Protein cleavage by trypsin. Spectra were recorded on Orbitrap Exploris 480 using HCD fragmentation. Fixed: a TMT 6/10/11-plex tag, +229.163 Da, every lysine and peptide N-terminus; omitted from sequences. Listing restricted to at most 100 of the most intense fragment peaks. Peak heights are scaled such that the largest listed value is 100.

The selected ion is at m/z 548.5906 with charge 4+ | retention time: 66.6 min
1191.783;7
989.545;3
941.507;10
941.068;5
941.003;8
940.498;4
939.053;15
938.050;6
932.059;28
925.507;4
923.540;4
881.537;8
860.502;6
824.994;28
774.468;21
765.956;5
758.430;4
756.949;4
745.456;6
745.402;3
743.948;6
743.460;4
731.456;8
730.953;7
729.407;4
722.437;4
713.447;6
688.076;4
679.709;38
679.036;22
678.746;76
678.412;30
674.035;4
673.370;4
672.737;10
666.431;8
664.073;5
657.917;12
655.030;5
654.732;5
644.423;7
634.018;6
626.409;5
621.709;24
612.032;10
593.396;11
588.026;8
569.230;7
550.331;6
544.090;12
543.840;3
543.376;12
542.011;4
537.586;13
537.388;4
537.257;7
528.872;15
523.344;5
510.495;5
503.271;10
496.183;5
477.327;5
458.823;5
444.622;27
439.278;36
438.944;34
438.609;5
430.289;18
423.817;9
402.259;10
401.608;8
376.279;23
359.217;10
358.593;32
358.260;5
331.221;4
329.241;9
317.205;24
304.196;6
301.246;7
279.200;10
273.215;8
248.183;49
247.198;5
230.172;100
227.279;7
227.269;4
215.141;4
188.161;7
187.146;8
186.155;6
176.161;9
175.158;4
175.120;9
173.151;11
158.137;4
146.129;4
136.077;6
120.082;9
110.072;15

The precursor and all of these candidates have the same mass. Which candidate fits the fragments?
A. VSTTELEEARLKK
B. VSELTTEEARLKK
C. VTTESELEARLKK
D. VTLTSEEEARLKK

Select D (VTLTSEEEARLKK). In terms of matched b and y ions, the counts are 13 for A, 13 for B, 13 for C and 23 for D.

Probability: 99%
Interpreted peaks: 230.17 tag ion, 301.25 a1, 329.24 b1, 358.59 y5+++, 376.28 y1, 401.61 y6+++, 423.82 y3++, 430.29 b2, 444.62 y7+++, 528.87 y5-NH3++, 537.39 y5++, 543.38 b3, 544.09 precursor-H2O++++, 550.33 y10+++, 588.03 y11+++, 593.40 y6-NH3++, 621.71 y12+++, 626.41 b4-H2O, 644.42 b4, 657.92 y7-NH3++, 666.43 y7++, 673.37 b10++, 713.45 b5-H2O, 722.44 y8-NH3++, 730.95 y8++, 731.46 b5, 765.96 y9-NH3++, 774.47 y9++, 824.99 y10++, 860.50 b6, 881.54 y11++, 923.54 y12-NH3++, 932.06 y12++, 989.55 b7